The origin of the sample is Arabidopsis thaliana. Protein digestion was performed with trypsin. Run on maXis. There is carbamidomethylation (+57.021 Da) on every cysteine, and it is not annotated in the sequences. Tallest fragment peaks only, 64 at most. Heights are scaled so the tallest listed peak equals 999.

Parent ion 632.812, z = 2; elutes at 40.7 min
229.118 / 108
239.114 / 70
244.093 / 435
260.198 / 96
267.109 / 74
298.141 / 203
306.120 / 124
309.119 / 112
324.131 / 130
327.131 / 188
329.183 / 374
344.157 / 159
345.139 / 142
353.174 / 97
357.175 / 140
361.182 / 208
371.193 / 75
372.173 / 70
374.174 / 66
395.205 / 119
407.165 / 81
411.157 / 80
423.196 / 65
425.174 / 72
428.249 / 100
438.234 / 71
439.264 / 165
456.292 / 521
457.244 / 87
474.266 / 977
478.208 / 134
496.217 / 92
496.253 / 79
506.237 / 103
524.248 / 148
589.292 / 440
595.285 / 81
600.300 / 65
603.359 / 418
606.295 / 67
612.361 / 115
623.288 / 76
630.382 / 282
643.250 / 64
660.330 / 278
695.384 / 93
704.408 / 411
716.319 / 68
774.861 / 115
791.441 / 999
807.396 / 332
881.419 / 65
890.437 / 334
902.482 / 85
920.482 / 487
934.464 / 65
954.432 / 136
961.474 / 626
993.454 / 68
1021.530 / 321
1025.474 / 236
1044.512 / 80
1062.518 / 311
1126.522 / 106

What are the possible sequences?
DGATESTFPAIR (prob. 0.99)

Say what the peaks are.
b3 (244.093), b4-H2O (327.131), b4 (345.139), y4-NH3 (439.264), y4 (456.292), y5 (603.359), y6 (704.408), y7 (791.441), y8 (920.482), y9 (1021.530)

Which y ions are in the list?
y4, y5, y6, y7, y8 and y9.

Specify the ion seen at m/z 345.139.
Identity of m/z 345.139: b4 - the first 4 residues (DGAT), charge 1+.